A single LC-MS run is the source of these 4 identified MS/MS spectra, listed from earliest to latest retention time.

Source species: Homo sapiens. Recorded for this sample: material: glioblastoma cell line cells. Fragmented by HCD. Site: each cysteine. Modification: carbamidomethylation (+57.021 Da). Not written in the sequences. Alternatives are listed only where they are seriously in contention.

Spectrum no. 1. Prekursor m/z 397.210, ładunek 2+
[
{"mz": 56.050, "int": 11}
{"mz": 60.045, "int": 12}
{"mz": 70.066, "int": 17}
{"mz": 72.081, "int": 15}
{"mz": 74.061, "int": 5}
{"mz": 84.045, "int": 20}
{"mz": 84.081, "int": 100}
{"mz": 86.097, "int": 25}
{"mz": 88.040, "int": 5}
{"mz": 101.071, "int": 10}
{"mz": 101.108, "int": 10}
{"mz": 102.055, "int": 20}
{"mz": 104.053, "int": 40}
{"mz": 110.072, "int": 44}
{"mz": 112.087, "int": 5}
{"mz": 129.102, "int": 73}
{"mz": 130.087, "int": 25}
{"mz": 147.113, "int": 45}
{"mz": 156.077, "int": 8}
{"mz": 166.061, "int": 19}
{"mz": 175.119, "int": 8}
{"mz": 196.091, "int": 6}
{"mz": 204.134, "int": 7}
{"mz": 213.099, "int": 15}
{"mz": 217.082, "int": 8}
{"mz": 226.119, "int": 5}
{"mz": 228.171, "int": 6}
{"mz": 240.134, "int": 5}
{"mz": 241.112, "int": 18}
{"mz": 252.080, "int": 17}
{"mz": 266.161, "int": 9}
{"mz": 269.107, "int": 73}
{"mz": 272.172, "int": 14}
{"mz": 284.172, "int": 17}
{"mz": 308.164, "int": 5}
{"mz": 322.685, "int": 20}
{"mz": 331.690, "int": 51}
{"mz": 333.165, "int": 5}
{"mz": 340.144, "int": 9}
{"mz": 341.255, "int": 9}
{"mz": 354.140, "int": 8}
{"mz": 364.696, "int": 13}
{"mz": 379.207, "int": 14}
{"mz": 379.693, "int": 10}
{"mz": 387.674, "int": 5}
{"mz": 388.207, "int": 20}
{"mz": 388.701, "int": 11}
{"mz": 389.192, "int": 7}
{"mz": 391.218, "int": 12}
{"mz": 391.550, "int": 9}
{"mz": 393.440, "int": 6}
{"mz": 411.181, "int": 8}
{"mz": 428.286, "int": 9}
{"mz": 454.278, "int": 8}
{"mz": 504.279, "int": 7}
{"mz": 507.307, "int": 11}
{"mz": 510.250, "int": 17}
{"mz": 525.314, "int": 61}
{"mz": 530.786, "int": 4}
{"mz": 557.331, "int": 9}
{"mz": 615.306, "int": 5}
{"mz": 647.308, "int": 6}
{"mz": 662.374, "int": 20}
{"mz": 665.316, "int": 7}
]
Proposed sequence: MHAAVHK (confident, 99%)
Species: Homo sapiens
Assigned peaks: 72.08 imm. V | 84.08 imm. K-NH3 | 101.11 imm. K | 104.05 imm. M | 110.07 imm. H | 129.10 y_1-H2O | 130.09 y_1-NH3 | 147.11 y_1 | 241.11 a_2 | 266.16 y_2-H2O | 269.11 b_2 | 284.17 y_2 | 331.69 y_6++ | 340.14 b_3 | 379.21 internal HAAV | 388.21 parent-H2O++ | 388.70 parent-NH3++ | 411.18 b_4 | 454.28 y_4 | 510.25 b_5 | 525.31 y_5 | 647.31 b_6 | 662.37 y_6

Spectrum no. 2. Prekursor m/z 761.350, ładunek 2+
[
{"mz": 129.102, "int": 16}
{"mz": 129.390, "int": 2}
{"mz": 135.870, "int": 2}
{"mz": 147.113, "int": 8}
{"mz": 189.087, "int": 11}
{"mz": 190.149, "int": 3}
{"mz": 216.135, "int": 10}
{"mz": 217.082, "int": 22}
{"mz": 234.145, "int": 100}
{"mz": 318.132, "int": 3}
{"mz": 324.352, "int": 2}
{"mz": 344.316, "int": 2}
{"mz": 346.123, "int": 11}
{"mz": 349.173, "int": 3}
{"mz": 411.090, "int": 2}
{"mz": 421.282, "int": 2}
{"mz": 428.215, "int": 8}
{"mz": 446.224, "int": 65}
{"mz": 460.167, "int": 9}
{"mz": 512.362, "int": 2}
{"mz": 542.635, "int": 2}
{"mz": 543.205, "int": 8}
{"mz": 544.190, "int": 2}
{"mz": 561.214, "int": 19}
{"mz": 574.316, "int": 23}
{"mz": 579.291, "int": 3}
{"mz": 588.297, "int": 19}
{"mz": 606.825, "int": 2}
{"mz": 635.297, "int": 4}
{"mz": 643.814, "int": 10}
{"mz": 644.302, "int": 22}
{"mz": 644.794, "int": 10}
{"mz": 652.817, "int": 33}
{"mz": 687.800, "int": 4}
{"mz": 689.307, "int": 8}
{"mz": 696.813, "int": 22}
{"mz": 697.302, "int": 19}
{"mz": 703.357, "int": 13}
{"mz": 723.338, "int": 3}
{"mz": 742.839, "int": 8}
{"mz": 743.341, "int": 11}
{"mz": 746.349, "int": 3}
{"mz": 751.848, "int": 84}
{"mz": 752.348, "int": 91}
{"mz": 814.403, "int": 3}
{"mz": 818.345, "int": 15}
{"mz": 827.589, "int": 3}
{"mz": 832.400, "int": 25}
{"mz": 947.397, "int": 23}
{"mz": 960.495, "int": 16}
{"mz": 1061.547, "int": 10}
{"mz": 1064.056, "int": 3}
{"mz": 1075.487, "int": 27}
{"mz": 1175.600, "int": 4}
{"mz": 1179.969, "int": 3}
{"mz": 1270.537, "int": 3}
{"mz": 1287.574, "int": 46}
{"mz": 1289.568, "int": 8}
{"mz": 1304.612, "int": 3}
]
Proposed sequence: SEENTKEEKPDSK isolated at M+1 (fairly confident, 90%)
Assigned peaks: 129.10 y_1-H2O | 147.11 y_1 | 189.09 a_2 | 216.14 y_2-H2O | 217.08 b_2 | 234.15 y_2 | 318.13 a_3 | 346.12 b_3 | 349.17 y_3 | 428.22 y_4-H2O | 446.22 y_4 | 460.17 b_4 | 543.21 b_5-H2O | 544.19 b_5-NH3 | 561.21 b_5 | 574.32 y_5 | 579.29 y_10-H2O++ | 588.30 y_10++ | 643.81 y_11-H2O++ | 644.30 y_11-NH3++ | 652.82 y_11++ | 687.80 b_12++ | 689.31 b_6 | 703.36 y_6 | 751.85 parent-H2O++ | 752.35 parent-NH3++ | 814.40 y_7-H2O | 818.35 b_7 | 832.40 y_7 | 947.40 b_8 | 960.50 y_8 | 1061.55 y_9 | 1075.49 b_9 | 1175.60 y_10 | 1270.54 b_11-NH3 | 1287.57 b_11 | 1304.61 y_11

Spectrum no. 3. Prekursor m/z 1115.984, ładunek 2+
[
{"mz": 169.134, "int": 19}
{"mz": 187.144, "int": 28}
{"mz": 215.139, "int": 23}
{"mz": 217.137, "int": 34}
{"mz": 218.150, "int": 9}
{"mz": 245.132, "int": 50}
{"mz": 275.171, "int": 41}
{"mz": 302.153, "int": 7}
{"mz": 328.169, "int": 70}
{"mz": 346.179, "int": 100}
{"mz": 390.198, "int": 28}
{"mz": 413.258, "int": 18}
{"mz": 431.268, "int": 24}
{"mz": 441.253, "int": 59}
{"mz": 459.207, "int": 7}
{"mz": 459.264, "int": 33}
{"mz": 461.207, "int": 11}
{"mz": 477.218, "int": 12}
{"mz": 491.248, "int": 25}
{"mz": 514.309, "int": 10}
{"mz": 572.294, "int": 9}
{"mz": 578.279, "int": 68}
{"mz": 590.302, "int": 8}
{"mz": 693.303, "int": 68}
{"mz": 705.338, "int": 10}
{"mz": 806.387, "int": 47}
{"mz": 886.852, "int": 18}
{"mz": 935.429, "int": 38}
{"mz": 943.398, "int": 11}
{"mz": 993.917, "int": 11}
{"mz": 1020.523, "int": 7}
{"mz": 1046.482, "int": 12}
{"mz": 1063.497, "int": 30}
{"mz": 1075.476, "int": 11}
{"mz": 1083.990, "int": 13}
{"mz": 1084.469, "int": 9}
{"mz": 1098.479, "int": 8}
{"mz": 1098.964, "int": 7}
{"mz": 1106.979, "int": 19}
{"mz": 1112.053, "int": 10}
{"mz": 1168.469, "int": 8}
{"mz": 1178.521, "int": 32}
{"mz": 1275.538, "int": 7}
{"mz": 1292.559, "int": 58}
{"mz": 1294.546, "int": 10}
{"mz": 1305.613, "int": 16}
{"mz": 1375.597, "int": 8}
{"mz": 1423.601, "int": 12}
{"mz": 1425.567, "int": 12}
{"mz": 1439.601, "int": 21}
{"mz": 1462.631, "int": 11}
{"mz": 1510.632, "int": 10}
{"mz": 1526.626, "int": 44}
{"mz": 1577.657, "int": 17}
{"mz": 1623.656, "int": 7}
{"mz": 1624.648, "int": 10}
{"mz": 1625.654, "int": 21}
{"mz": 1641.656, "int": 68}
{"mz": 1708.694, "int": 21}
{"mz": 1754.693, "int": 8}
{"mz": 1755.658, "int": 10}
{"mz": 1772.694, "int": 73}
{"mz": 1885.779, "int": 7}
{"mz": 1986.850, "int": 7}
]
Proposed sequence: LMTIMDSM[+15.9949]NDQELDSTDGAK (confident, 99%)
Species: Homo sapiens
Assigned peaks: 187.14 internal TI-CO | 215.14 internal TI | 217.14 a_2 | 218.15 y_2 | 245.13 b_2 | 275.17 y_3 | 328.17 b_3-H2O | 346.18 b_3 | 390.20 y_4 | 431.27 a_4 | 441.25 b_4-H2O | 459.26 b_4 | 461.21 internal TIMD | 477.22 internal MTIM | 491.25 y_5 | 572.29 b_5-H2O | 578.28 y_6 | 590.30 b_5 | 693.30 y_7 | 705.34 b_6 | 806.39 y_8 | 886.85 y_16++ | 935.43 y_9 | 943.40 y_17++ | 993.92 y_18++ | 1063.50 y_10 | 1106.98 parent-H2O++ | 1168.47 b_10 | 1178.52 y_11 | 1275.54 y_12-NH3 | 1292.56 y_12 | 1375.60 y_13-CH4SO | 1425.57 b_12 | 1439.60 y_13 | 1462.63 y_14-CH4SO | 1526.63 y_14 | 1577.66 y_15-CH4SO | 1623.66 y_15-H2O | 1624.65 y_15-H2O M+1 | 1641.66 y_15 | 1708.69 y_16-CH4SO | 1754.69 y_16-H2O | 1755.66 y_16-NH3 | 1772.69 y_16 | 1885.78 y_17

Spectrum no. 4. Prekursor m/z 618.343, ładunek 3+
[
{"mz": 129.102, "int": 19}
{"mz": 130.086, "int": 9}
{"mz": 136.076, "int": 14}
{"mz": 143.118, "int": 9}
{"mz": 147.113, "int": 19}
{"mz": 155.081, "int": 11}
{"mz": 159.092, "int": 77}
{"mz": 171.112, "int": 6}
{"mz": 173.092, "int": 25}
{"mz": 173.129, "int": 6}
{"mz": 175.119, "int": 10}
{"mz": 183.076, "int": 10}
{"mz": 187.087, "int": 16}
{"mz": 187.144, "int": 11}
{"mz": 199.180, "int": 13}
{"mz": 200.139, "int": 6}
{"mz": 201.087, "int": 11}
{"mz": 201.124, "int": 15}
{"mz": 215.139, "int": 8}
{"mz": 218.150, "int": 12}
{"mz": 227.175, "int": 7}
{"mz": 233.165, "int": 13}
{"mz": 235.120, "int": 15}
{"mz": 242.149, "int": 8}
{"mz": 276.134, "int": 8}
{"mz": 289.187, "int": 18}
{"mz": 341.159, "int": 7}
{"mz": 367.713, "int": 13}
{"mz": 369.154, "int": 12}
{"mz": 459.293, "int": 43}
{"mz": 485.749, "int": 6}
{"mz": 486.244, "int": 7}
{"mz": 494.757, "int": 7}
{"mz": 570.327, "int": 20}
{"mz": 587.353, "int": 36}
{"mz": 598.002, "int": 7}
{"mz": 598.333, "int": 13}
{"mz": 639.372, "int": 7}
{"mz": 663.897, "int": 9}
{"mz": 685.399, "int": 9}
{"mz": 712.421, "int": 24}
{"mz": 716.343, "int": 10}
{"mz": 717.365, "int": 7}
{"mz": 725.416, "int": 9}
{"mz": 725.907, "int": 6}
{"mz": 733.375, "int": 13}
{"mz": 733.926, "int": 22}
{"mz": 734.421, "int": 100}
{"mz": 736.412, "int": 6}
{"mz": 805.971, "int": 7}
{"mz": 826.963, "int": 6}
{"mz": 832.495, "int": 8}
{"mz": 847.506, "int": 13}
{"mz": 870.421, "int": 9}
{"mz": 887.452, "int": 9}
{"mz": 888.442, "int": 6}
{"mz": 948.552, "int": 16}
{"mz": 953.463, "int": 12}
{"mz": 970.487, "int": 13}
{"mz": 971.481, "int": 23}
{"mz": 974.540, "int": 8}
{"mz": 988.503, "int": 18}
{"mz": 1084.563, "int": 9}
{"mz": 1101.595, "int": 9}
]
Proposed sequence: EAWPHIK[+43.0058]TIFQGIAAK (confident, 98%)
Species: Homo sapiens
Assigned peaks: 129.10 y_1-H2O | 130.09 y_1-NH3 | 143.12 internal GI-CO | 147.11 y_1 | 159.09 imm. W | 171.11 internal GI | 173.09 a_2 | 183.08 b_2-H2O | 187.14 internal TI-CO | 200.14 y_2-H2O | 201.09 b_2 | 201.12 y_2-NH3 | 215.14 internal TI | 218.15 y_2 | 235.12 internal PH | 242.15 internal GIA | 276.13 internal FQ | 289.19 y_3 | 367.71 y_7++ | 369.15 b_3-H2O | 459.29 y_5 | 494.76 b_8-H2O++ | 570.33 y_6-NH3 | 587.35 y_6 | 685.40 y_12++ | 717.37 b_12-H2O++ | 725.42 y_13-NH3++ | 733.93 y_13++ | 734.42 y_7 | 826.96 y_14++ | 847.51 y_8 | 887.45 b_7-H2O | 888.44 b_7-NH3 | 948.55 y_9 | 988.50 b_8-H2O | 1101.60 b_9-H2O